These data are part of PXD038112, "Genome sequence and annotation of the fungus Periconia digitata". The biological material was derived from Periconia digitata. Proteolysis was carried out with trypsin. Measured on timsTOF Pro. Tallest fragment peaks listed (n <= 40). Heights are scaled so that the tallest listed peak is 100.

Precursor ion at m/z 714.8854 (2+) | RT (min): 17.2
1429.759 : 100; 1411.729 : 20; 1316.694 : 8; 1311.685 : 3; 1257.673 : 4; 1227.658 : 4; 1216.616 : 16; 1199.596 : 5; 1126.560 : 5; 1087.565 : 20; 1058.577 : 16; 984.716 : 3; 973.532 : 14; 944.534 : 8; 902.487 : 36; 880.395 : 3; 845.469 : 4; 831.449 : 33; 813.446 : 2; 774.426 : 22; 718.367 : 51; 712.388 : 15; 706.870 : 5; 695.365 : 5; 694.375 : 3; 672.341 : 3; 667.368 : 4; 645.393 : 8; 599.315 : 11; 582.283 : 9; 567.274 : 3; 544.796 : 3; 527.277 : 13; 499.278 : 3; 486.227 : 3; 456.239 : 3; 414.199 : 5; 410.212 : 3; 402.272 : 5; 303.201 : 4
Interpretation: IVENAGAEGSVVVGK, 99%
Chemical formula: C61H105N17O22
Calculated monoisotopic mass: 1427.7620 Da
Explained intensity: 33%
Bond coverage: 9 of 14
Measured neutral mass: 1427.756 Da
Identified fragments:
1429.759 : 100 (?); 1411.729 : 20 (?); 1316.694 : 8 (?); 1311.685 : 3 (?); 1257.673 : 4 (?); 1227.658 : 4 (?); 1216.616 : 16 (y13); 1199.596 : 5 (y13-NH3); 1126.560 : 5 (b12); 1087.565 : 20 (y12); 1058.577 : 16 (?); 984.716 : 3 (?); 973.532 : 14 (y11); 944.534 : 8 (?); 902.487 : 36 (y10); 880.395 : 3 (?); 845.469 : 4 (y9); 831.449 : 33 (?); 813.446 : 2 (?); 774.426 : 22 (y8); 718.367 : 51 (?); 712.388 : 15 (?); 706.870 : 5 (?); 695.365 : 5 (?); 694.375 : 3 (?); 672.341 : 3 (?); 667.368 : 4 (?); 645.393 : 8 (y7); 599.315 : 11 (?); 582.283 : 9 (?); 567.274 : 3 (b6-NH3); 544.796 : 3 (?); 527.277 : 13 (b5); 499.278 : 3 (?); 486.227 : 3 (?); 456.239 : 3 (b4); 414.199 : 5 (int. VENA); 410.212 : 3 (?); 402.272 : 5 (y4); 303.201 : 4 (y3)